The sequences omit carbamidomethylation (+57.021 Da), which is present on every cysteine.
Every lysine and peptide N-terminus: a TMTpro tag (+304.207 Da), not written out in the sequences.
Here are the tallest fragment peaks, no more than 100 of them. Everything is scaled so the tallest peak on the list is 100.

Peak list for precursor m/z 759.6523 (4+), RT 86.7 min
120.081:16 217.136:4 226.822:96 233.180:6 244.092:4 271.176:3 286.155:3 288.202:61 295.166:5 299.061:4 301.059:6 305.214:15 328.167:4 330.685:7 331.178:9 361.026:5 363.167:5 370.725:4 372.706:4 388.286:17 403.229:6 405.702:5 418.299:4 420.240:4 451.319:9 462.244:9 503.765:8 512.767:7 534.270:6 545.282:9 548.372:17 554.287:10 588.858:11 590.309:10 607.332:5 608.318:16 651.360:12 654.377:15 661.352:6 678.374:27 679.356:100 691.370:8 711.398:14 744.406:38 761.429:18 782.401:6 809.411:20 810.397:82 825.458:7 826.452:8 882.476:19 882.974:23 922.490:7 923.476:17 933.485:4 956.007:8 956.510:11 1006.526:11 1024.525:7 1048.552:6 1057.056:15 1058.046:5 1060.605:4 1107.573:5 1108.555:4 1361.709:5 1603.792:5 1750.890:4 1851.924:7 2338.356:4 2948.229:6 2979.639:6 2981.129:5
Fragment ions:
288.202,y2
403.229,y3
534.270,y4
744.406,y6
372.706,y6++
588.858,y7++
654.377,y8++
711.398,y9++
825.458,y11++
882.476,y12++
956.007,y13++
1006.526,y14++
1057.056,y15++
420.240,b1
608.318,b3
679.356,b4
810.397,b5
923.476,b6
1024.525,b7
271.176,y2-NH3
590.309,b3-H2O
661.352,b4-H2O
1107.573,b8-H2O
1108.555,b8-NH3
651.360,a4
782.401,a5
244.092,internal NE
363.167,internal TFN
120.081,imm(F)
305.214,cleaved tag
882.974,y12++ isotope
956.510,y13++ isotope
Sequence: N(deam)STAMLTTFNEVNMKPIMDLR
Confidence: 0.99
Modifications: deamidation on N1
Elemental formula: C119[13C]14H221N29[15N]4O40S3
Theoretical neutral mass: 3034.5787 Da
Bond coverage: 16 of 20
Residues whose order the peaks leave open: S2-T3, E11-V12, P16-I17, L20-R21

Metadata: Enzymatic digestion was performed using trypsin. Tandem mass spectra were obtained on Orbitrap Fusion Lumos.